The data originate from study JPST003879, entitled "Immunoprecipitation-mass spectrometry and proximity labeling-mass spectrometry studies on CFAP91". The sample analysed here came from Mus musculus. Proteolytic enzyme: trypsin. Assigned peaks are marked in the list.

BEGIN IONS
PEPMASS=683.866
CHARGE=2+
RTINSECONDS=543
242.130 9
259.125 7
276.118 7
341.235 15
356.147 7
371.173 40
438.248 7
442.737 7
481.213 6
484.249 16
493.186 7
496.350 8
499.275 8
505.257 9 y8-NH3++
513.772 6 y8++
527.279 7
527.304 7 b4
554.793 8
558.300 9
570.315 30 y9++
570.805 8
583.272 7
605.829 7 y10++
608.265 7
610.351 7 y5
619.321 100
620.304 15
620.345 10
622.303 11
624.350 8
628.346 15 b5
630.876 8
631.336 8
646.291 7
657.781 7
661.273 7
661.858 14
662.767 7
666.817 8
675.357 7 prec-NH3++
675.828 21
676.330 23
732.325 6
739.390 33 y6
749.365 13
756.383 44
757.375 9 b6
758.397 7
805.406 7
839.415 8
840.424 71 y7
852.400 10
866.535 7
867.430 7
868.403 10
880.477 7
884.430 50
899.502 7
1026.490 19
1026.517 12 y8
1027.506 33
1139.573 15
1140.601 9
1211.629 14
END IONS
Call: (+57.02)-VALWTEHGQLR
Probability: 75%
Also possible: n/a
Neutral mass: 1365.717 Da